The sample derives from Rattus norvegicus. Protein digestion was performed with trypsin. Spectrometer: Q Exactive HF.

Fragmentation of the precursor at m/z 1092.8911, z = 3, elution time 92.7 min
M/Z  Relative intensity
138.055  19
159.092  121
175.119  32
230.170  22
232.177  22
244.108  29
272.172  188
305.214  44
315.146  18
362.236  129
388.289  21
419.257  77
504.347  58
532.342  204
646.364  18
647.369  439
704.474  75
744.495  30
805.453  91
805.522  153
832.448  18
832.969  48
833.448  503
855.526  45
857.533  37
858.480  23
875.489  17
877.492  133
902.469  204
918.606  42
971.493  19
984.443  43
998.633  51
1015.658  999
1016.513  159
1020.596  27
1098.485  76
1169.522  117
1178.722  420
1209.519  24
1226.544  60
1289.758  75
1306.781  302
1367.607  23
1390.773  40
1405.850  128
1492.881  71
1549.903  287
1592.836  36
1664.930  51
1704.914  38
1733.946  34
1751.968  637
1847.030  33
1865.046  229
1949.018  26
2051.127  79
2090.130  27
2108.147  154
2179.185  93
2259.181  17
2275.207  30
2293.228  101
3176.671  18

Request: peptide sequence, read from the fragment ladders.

Precursor m/z = 1092.8911, charge = 3+, neutral mass = 3275.651 Da.

y series from the C-terminal end, starting value H2O + H+ (19.018):
y1 175.119: +156.101 = R
y2 272.172: +97.053 = P
y3 704.474: +432.302 = K(+304.21)
y4 805.522: +101.048 = T
y5 918.606: +113.084 = L/I
y6 1015.658: +97.052 = P
y7 1178.722: +163.064 = Y
y8 1306.781: +128.059 = Q
y9 1405.850: +99.069 = V
y10 1492.881: +87.031 = S
y11 1549.903: +57.022 = G
y12 1664.930: +115.027 = D
y13 1751.968: +87.038 = S
y14 1865.046: +113.078 = L/I
y15 2051.127: +186.081 = W
y16 2108.147: +57.020 = G
y17 2179.185: +71.038 = A
y18 2293.228: +114.043 = N
Last y ion to MH+: 983.43 = an unresolved gap

b ladder, starting at 1.007 for a proton, read from the N-terminus:
b1 362.236: +361.229 = G with the terminal +304.21
b2 419.257: +57.021 = G
b3 532.342: +113.085 = L/I
b4 647.369: +115.027 = D
b5 833.448: +186.079 = W
b6 984.443: +150.995 = C(+47.98)
b7 1098.485: +114.042 = N
b8 1169.522: +71.037 = A
b9 1226.544: +57.022 = G

The matching peptide is (tmtpro)-GGLDWC(triox)NAGWLSDGSVQYPITK(tmtpro)PR; 3275.653 Da is its calculated mass. Telling L from I takes more than these masses.

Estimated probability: 90%
What each peak is: y(6) (1015.658), y(13) (1751.968), b(5) (833.448), b(4) (647.369), y(7) (1178.722), y(8) (1306.781), y(11) (1549.903), y(14) (1865.046), b(3) (532.342), y(2) (272.172), y(16) (2108.147), y(4) (805.522), b(1) (362.236), y(9) (1405.850), immonium W (159.092), b(8) (1169.522), y(18) (2293.228), y(17) (2179.185), a(5) (805.453), y(15) (2051.127), b(2) (419.257), b(7) (1098.485), y(3) (704.474), y(8)-NH3 (1289.758), y(10) (1492.881), b(9) (1226.544), a(3) (504.347), y(6)-NH3 (998.633), y(12) (1664.930), y(12)++ (832.969), whole tag (305.214), b(6) (984.443), y(5) (918.606), y(13)-H2O (1733.946), y(14)-H2O (1847.030), y(1) (175.119), internal-PITK(tmtpro) (744.495), y(18)-H2O (2275.207), internal-GW (244.108), y(16)-H2O (2090.130), b(9)-NH3 (1209.519), internal-AGW (315.146)